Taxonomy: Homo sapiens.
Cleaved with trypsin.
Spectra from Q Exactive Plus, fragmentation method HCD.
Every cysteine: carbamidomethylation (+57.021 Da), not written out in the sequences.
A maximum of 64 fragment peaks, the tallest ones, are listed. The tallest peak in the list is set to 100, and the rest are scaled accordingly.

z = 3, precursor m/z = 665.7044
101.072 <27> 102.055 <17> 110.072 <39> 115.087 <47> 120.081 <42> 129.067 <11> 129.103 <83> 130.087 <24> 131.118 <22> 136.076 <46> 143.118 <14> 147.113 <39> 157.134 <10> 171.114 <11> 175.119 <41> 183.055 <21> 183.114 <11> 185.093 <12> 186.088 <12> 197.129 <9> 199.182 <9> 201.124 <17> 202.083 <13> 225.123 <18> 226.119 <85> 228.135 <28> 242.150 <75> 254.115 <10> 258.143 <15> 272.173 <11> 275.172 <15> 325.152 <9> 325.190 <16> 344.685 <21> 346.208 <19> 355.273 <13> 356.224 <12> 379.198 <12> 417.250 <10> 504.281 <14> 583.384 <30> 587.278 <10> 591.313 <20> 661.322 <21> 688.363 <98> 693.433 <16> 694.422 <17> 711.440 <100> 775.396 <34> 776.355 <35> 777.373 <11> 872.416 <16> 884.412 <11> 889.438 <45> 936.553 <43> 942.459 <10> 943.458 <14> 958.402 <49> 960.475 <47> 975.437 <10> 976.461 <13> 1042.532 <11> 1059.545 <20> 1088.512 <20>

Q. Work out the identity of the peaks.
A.
m/z 711.440: b6
m/z 688.363: y7
m/z 226.119: int(QP)
m/z 129.103: y1-H2O
m/z 960.475: y10
m/z 889.438: y9
m/z 936.553: b8
m/z 147.113: y1
m/z 775.396: y8
m/z 583.384: b5
m/z 228.135: int(VQ)
m/z 101.072: imm. Q
m/z 130.087: y1-NH3
m/z 344.685: y7^2
m/z 1059.545: y11
m/z 591.313: y6
m/z 346.208: y3
m/z 102.055: imm. E
m/z 694.422: b6-NH3
m/z 872.416: y9-NH3
m/z 325.190: int(VQP)
m/z 693.433: b6-H2O
m/z 275.172: y2
m/z 258.143: y2-NH3
m/z 943.458: y10-NH3
m/z 504.281: y5
m/z 143.118: int(VA-CO)
m/z 202.083: int(NS)
m/z 355.273: b3
m/z 356.224: b6^2
m/z 379.198: y8-H2O^2
m/z 185.093: int(SP)
m/z 186.088: int(AN)
m/z 171.114: int(VA)
m/z 417.250: y4
m/z 942.459: y10-H2O

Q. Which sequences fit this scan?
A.
1) KLLEVQPQVANSPSSAAQK | near certain, 99%

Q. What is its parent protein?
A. EH domain-binding protein 1 (EHBP1, Q8NDI1), residues 953 to 971.